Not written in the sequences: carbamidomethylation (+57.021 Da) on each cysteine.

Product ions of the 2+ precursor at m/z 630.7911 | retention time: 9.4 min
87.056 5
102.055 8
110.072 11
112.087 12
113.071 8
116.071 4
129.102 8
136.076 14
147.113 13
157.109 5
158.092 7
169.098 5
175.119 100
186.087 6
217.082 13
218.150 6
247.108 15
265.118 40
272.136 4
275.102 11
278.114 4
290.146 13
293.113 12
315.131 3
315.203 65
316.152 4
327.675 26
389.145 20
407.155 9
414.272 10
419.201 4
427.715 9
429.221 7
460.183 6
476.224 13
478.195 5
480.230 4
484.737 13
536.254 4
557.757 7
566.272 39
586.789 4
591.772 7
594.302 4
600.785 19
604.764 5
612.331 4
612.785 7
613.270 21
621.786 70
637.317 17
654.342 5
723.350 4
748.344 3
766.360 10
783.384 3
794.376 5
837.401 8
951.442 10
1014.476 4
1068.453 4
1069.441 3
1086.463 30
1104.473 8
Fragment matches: 87.056 imm N | 102.055 a1 | 110.072 imm H | 112.087 imm R-NH3 | 136.076 imm Y | 157.109 y1-H2O | 158.092 y1-NH3 | 175.119 y1 | 186.087 internal NA | 265.118 a2 | 272.136 y2-H2O | 275.102 b2-H2O | 278.114 internal YN | 290.146 y2 | 293.113 b2 | 315.131 internal NAE | 327.675 y5^2 | 389.145 b3-H2O | 407.155 b3 | 419.201 y7-NH3^2 | 427.715 y7^2 | 429.221 y3-NH3 | 460.183 b4-H2O | 476.224 y8-NH3^2 | 478.195 b4 | 480.230 internal AHRD | 484.737 y8^2 | 557.757 y9-NH3^2 | 566.272 y9^2 | 621.786 precursor-H2O^2 | 637.317 y5-NH3 | 654.342 y5 | 766.360 y6-NH3 | 783.384 y6 | 837.401 y7-NH3 | 951.442 y8-NH3 | 1068.453 b9-H2O | 1069.441 b9-NH3 | 1086.463 b9
Candidate: EYNAEAHRDR (very high)
Modifications: none; Elemental formula: C51H77N19O19; Error: +2.6 ppm; Explained intensity: 70%; Backbone bonds with an ion: 7 of 9; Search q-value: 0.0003; Observed mass: 1259.568 Da; Residues the ladder does not order: A6-R8

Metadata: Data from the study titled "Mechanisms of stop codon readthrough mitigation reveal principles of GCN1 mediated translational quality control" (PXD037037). The study's record names Caenorhabditis elegans and Homo sapiens. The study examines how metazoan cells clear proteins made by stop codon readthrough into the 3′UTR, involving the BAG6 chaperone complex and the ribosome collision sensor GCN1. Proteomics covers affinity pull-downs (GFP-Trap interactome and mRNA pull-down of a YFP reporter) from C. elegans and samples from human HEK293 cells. The protease here was trypsin. These are HCD spectra acquired on Q Exactive HF.